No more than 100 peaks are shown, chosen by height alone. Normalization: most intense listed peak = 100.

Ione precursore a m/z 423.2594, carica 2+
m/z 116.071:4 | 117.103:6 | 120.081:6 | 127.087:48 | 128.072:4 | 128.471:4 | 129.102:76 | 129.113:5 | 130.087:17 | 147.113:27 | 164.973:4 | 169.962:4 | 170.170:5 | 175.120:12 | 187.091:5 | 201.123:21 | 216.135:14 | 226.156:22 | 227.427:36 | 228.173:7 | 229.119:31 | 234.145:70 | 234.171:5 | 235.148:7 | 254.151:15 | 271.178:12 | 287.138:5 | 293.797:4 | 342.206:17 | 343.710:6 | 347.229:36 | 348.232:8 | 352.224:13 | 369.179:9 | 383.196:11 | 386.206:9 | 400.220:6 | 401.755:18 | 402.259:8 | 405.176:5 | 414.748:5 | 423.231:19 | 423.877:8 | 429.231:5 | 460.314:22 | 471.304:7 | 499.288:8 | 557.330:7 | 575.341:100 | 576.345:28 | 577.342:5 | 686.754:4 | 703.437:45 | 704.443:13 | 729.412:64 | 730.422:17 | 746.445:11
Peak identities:
129.102 → y(1)-H2O
130.087 → y(1)-NH3
147.113 → y(1)
201.123 → internal LS
216.135 → y(2)-H2O
229.119 → internal DI
234.145 → y(2)
235.148 → y(2) 13C
254.151 → b(2)-NH3
271.178 → b(2)
342.206 → internal DIL
347.229 → y(3)
348.232 → y(3) 13C
369.179 → b(3)-NH3
386.206 → b(3)
400.220 → internal K[+43.0058]DI
414.748 → prec-NH3++
460.314 → y(4)
499.288 → b(4)
557.330 → y(5)-H2O
575.341 → y(5)
576.345 → y(5) 13C
729.412 → y(6)-NH3
730.422 → y(6)-NH3 13C
746.445 → y(6)
Plausible peptides:
1. VK[+43.0058]DILSK - 0.65
2. [+43.0058]-VKDILSK - 0.20
Organism: Homo sapiens | Precursor neutral mass: 844.504 Da

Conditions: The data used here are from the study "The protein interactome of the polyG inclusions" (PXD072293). This one is from Homo sapiens. Sample details: strain: HEK293T; material: cells; genotype: nuclear polyG-EGFP overexpression; treatment: transfection with polyG-EGFP plasmid; time: 48 hours post transfection; extract: purified sarcosyl-insoluble inclusion fraction. Enzyme used for proteolysis: trypsin. How were the spectra acquired? On timsTOF Pro, using HCD.